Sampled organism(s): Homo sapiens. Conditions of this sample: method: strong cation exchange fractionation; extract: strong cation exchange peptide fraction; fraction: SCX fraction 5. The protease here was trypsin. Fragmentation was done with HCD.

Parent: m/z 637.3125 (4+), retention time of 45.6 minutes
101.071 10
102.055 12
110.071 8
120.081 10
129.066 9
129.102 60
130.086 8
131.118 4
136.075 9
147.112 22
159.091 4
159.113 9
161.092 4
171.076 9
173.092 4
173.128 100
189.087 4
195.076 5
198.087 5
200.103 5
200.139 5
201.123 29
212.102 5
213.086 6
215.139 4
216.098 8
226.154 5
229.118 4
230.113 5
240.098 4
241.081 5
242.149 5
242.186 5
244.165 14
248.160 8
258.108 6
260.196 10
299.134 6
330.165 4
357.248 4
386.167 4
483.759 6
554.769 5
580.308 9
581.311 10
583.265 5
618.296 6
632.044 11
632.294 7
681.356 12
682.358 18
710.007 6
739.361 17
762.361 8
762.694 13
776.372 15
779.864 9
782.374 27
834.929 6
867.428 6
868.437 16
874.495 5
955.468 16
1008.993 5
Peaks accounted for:
* 147.112 = y1 +K
* 260.196 = y2 +I
* 1008.993 = y16(2+)
* 739.361 = y18(3+) +AQ
* 554.769 = y18(4+)
* 782.374 = y19(3+) +E
* 201.123 = b2 +SL
* 330.165 = b3 +E
* 618.296 = b11(2+)
* 868.437 = b15(2+)
* 762.694 = b19(3+)
* 129.102 = y1-H2O
* 130.086 = y1-NH3
* 242.186 = y2-H2O
* 583.265 = b6-NH3
* 173.128 = a2
* 198.087 = internal SQ-H2O
* 200.103 = internal AQ
* 216.098 = internal SQ
* 101.071 = immonium Q
* 102.055 = immonium E
* 136.075 = immonium Y
First choice: SLEAQAEKYSQKEDKYEEEIK selected as M+1 0.90
Modifications: none; Backbone bonds with an ion: 7 of 20; Source protein: Tropomyosin alpha-3 chain (TPM3, P06753); Measured neutral mass: 2545.221 Da (M+1 peak)